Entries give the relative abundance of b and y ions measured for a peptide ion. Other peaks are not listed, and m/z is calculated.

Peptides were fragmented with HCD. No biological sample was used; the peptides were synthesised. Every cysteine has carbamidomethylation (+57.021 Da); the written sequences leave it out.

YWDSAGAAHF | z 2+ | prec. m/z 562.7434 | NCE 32
166.0863 24 y1+
303.1452 73 y2+
350.1499 30 b2+
374.1823 21 y3+
445.2194 6 y4+
465.1768 10 b3+
502.2408 26 y5+
552.2089 2 b4+
573.2780 16 y6+
660.3100 39 y7+
775.3369 100 y8+
961.4163 23 y9+

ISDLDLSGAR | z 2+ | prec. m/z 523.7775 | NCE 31
175.1190 32 y1+
201.1234 65 b2+
246.1561 8 y2+
303.1775 16 y3+
316.1503 39 b3+
390.2096 36 y4+
467.2354 9 y9++
503.2936 41 y5+
544.2613 10 b5+
618.3206 76 y6+
731.4046 42 y7+
846.4316 94 y8+
933.4636 100 y9+

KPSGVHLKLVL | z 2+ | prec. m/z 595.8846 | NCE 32
132.1019 26 y1+
226.1550 12 b2+
231.1703 14 y2+
424.2610 30 b8++
469.2769 10 b5+
480.8031 100 b9++
530.3373 92 b10++
531.8372 18 y10++
719.4199 31 b7+
847.5148 19 b8+
960.5989 17 b9+
1062.6670 21 y10+

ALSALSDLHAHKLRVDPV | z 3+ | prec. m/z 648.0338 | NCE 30
118.0863 1 y1+
185.1284 42 b2+
215.1390 24 y2+
272.1605 19 b3+
330.1660 1 y3+
343.1976 7 b4+
456.2816 2 b5+
482.2903 1 y8++
490.2640 6 b10++
517.8089 1 y9++
585.3355 4 y5+
586.3384 7 y10++
642.8804 13 y11++
698.4196 4 y6+
700.3939 8 y12++
743.9099 40 y13++
771.4247 1 b8+
800.4519 35 y14++
826.5145 4 y7+
835.9705 23 y15++
864.4812 3 b16++
879.4865 100 y16++
936.0285 2 y17++
963.5734 6 y8+
979.5208 1 b10+
1034.6106 5 y9+
1171.6694 3 y10+

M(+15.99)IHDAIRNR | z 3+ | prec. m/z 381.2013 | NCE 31
175.1190 12 y1+
279.6772 1 y4++
289.1619 7 y2+
315.1957 49 y5++
372.7092 40 y6++
441.2386 100 y7++
445.2630 1 y3+
497.7807 16 y8++
629.3842 4 y5+
744.4111 3 y6+

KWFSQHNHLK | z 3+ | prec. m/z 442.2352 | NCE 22
147.1128 20 y1+
199.1315 1 y3++
256.1530 1 y4++
260.1969 9 y2+
315.1815 2 b2+
324.6824 9 y5++
339.1739 1 b5++
388.7117 1 y6++
397.2558 4 y3+
407.7034 6 b6++
432.2278 9 y7++
462.2500 2 b3+
464.7249 4 b7++
505.7620 40 y8++
511.2987 11 y4+
533.2543 19 b8++
549.2820 3 b4+
589.7963 23 b9++
598.8016 100 y9++
648.3576 8 y5+
677.3406 3 b5+
776.4162 1 y6+
814.3995 1 b6+
863.4482 5 y7+
928.4424 1 b7+
1010.5167 1 y8+

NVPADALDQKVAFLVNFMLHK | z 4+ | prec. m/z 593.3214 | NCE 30
147.1128 12 y1+
214.1186 38 b2+
284.1717 12 y2+
395.2074 4 y6++
397.2558 7 y3+
440.2495 5 y11+++
501.2837 8 y8++
528.2963 7 y4+
675.3647 9 y5+
687.3715 7 y18+++
719.7224 100 y19+++
723.9182 6 y12++
741.9012 5 b14++
787.9474 5 y13++
789.4076 28 y6+
845.4609 7 y14++
888.4760 25 y7+
902.0029 6 y15++
937.5215 6 y16++
995.0350 18 y17++
1001.5601 12 y8+
1030.5535 7 y18++
1148.6285 16 y9+
1219.6656 11 y10+
1318.7340 6 y11+

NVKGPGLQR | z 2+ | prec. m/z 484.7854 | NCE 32
175.1190 9 y1+
214.1186 8 b2+
285.6715 3 y5++
342.2136 1 b3+
378.2298 30 y7++
399.2350 4 b4+
427.7640 5 y8++
473.2831 2 y4+
553.3093 1 b6+
570.3358 25 y5+
627.3573 100 y6+
755.4523 39 y7+

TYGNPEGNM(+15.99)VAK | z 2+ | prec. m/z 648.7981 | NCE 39
147.1128 43 y1+
218.1499 33 y2+
265.1183 100 b2+
317.2183 15 y3+
322.1397 54 b3+
431.2104 49 y8++
436.1827 10 b4+
464.2537 13 y4+
578.2966 7 y5+
635.3181 45 y6+
764.3607 23 y7+
861.4135 96 y8+
1032.4779 19 y10+

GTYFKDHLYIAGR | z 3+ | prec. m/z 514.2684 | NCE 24
159.0764 17 b2+
175.1190 3 y1+
208.6344 1 y4++
232.1404 4 y2+
290.1661 5 y5++
303.1775 27 y3+
322.1397 4 b3+
346.7081 13 y6++
415.2376 7 y7++
416.2616 59 y4+
425.1981 45 b7++
469.2082 2 b4+
472.7511 14 y8++
481.7402 55 b8++
536.7985 24 y9++
563.2719 26 b9++
579.3250 100 y5+
610.3328 72 y10++
619.8138 7 b10++
691.8644 87 y11++
712.3301 3 b6+
829.4679 2 y7+
849.3890 31 b7+
944.4948 3 y8+
962.4730 4 b8+

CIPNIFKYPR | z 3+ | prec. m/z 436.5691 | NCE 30
175.1190 8 y1+
272.1717 12 y2+
274.1220 8 b2+
355.7029 4 y5++
412.2449 3 y6++
435.2350 23 y3+
469.2664 19 y7++
485.2177 1 b4+
517.7927 100 y8++
563.3300 27 y4+
574.3348 2 y9++
710.3984 52 y5+
823.4825 23 y6+
937.5254 19 y7+

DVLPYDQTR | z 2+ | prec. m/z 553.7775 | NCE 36
175.1190 7 y1+
215.1026 41 b2+
276.1666 3 y2+
328.1867 2 b3+
341.6614 1 y5++
390.1878 27 y6++
404.2252 19 y3+
446.7298 1 y7++
519.2521 19 y4+
682.3155 33 y5+
779.3682 100 y6+
892.4523 10 y7+